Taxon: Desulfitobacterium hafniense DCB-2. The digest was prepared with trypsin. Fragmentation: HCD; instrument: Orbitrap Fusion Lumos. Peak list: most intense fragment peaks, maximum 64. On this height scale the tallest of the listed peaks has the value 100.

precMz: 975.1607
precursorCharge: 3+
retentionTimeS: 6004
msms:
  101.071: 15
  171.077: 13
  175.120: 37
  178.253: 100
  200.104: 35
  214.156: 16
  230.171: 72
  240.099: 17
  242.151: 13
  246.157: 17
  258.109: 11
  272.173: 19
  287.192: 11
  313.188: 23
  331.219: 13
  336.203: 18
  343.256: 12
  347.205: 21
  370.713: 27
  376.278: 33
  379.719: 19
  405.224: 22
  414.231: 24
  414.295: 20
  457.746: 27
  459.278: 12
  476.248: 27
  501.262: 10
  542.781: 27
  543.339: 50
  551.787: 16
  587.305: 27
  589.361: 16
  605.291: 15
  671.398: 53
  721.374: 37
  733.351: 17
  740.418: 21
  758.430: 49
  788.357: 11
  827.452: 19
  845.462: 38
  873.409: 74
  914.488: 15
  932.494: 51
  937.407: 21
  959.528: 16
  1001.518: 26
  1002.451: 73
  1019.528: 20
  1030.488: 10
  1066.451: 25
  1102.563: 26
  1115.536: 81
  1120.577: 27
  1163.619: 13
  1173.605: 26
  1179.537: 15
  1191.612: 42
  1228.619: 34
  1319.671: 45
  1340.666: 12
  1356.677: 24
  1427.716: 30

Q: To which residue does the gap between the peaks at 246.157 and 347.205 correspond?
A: Gap 101.048: threonine (T), residue mass 101.048.

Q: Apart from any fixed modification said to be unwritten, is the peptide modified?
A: Yes. Modification entry: a TMT 6/10/11-plex tag on the N-terminus and oxidation on M19.

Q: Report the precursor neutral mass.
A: 2922.460 Da, the result of (m/z minus 1.00728) times 3.

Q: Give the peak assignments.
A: 175.120 y1 +R, 246.157 y2 +A, 347.205 y3 +T, 476.248 y4 +E, 605.291 y5 +E, 733.351 y6 +Q, 937.407 y8 +GM[+15.9949], 1066.451 y9 +E, 1179.537 y10 +I, 343.256 b1 +[+229.1629]-L, 414.295 b2 +A, 543.339 b3 +E, 671.398 b4 +Q, 758.430 b5 +S, 845.462 b6 +S, 932.494 b7 +S, 1019.528 b8 +S, 1120.577 b9 +T, 1191.612 b10 +A, 1319.671 b11 +Q, 873.409 y8-CH4SO, 1002.451 y9-CH4SO, 1115.536 y10-CH4SO, 1228.619 y11-CH4SO, 1356.677 y12-CH4SO, 1427.716 y13-CH4SO, 740.418 b5-H2O, 827.452 b6-H2O, 914.488 b7-H2O, 1001.518 b8-H2O, 1102.563 b9-H2O, 1173.605 b10-H2O, 1163.619 a10, 200.104 int(AQ), 214.156 int(QI-CO), 240.099 int(EQ-H2O), 242.151 int(QI), 258.109 int(EQ), 313.188 int(AQI), 101.071 Imm-Q, 230.171 tag ion

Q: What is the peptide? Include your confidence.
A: [+229.1629]-LAEQSSSSTAQIAQLIEGM[+15.9949]QEETAR
Confidence: firm, 99%

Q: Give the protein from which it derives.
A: Methyl-accepting chemotaxis sensory transducer (Dhaf_0686, B8FVW4), residues 286 to 310.

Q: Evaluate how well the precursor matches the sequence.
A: The deviation from the calculated m/z of 975.1554 is +5.4 ppm.

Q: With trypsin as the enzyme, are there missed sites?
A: No missed cleavages.